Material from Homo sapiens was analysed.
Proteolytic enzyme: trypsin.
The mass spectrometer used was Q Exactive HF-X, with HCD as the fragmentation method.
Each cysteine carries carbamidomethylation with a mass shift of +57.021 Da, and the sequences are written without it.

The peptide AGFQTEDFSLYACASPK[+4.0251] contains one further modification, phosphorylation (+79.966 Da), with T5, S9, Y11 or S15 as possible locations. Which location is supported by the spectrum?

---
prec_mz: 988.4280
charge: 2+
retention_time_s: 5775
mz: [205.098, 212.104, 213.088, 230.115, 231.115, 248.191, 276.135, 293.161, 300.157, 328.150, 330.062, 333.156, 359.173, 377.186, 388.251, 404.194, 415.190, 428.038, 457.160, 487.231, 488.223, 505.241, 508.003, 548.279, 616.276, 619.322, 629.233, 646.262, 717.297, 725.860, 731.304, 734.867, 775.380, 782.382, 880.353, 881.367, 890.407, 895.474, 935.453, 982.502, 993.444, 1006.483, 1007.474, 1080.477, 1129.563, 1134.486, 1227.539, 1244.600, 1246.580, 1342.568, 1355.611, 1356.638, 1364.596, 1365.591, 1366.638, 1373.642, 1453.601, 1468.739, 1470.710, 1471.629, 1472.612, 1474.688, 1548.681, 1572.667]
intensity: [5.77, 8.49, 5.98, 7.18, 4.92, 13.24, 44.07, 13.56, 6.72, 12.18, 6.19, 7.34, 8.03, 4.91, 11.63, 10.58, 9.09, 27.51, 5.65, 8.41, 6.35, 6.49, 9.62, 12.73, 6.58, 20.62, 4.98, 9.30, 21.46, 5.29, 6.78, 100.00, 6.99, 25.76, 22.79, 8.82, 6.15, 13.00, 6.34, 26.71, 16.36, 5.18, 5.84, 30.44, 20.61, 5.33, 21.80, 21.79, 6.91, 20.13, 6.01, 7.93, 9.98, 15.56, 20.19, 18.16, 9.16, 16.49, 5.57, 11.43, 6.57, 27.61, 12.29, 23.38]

Assigned site S15: AGFQTEDFSLYACAS[+79.9663]PK[+4.0251]. The signal assigned to y_3 at 415.190, y_5 at 646.262 and y_6 at 717.297 is compatible with S15 and not with Y11. The signal assigned to y_6 at 717.297, y_7 at 880.353 and y_8 at 993.444 is compatible with S15 and not with S9. Putting the modification on S15 matches y_7 at 880.353, y_9 at 1080.477 and y_10 at 1227.539; putting it on T5 does not.

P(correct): 0.99
Marked peaks: 205.098 is int(GF); 212.104 is int(QT-H2O); 230.115 is int(QT); 248.191 is y_2; 276.135 is b_3; 333.156 is int(GFQ); 359.173 is int(FQT-H2O); 377.186 is int(FQT); 388.251 is y_4-H3PO4; 404.194 is b_4; 415.190 is y_3; 487.231 is b_5-H2O; 505.241 is b_5; 548.279 is y_5-H3PO4; 616.276 is b_6-H2O; 619.322 is y_6-H3PO4; 629.233 is y_5-NH3; 646.262 is y_5; 717.297 is y_6; 731.304 is b_7-H2O; 782.382 is y_7-H3PO4; 880.353 is y_7; 895.474 is y_8-H3PO4; 982.502 is y_9-H3PO4; 993.444 is y_8; 1080.477 is y_9; 1129.563 is y_10-H3PO4; 1227.539 is y_10; 1244.600 is y_11-H3PO4; 1342.568 is y_11; 1373.642 is y_12-H3PO4; 1453.601 is y_12-H2O; 1471.629 is y_12; 1472.612 is b_13-H2O; 1474.688 is y_13-H3PO4; 1572.667 is y_13